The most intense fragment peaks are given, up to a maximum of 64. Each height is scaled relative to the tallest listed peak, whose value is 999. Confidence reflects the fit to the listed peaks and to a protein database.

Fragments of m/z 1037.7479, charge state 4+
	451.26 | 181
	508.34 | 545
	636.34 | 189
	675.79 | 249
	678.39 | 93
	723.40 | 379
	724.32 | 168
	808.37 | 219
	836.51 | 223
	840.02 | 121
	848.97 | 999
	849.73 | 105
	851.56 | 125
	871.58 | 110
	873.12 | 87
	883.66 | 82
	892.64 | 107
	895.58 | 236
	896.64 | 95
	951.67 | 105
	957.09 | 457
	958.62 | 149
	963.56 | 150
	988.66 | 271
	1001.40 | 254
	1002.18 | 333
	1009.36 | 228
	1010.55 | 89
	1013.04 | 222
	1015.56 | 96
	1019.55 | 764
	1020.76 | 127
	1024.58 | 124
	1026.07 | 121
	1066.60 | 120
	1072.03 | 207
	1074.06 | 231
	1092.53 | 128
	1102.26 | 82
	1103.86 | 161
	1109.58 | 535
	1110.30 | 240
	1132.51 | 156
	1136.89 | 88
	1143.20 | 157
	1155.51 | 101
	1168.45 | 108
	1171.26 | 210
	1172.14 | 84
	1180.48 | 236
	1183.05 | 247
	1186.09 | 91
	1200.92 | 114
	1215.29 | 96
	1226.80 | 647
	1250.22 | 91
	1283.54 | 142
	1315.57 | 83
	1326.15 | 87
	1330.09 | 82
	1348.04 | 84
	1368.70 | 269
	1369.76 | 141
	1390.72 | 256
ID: [TMTpro]-FQDLSEGSSISQLSFAEDIS[Phospho]ADEDDQILSQGK[TMTpro] (moderate, 75%)
Peak annotations:
ion	m/z
y1	451.26
y2	508.34
y3	636.34
y4	723.40
y5	836.51
y16 2+	1074.06
y17 2+	1109.58
y18 2+	1183.05
y19 2+	1226.80
y22 2+	1390.72
b4	808.37
b6	1024.58
b10	1368.70
b13 2+	848.97
b19-H2O 2+	1171.26
b21-H3PO4 2+	1250.22
b5 or y13 2+	895.58
y4 M+1	724.32
b10 M+1	1369.76

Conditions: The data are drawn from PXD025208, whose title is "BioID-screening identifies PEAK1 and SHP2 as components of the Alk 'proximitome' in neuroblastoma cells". organism=Homo sapiens. Experimental condition: strain: neuroblastoma cell line expressing inducible ALK-BirA*; material: cells; extract: streptavidin pull-down of biotinylated proteins. The digest was prepared with trypsin. Note that the data were acquired on Orbitrap Fusion Lumos with CID fragmentation. The fragment scans are low resolution (about ±0.5 m/z).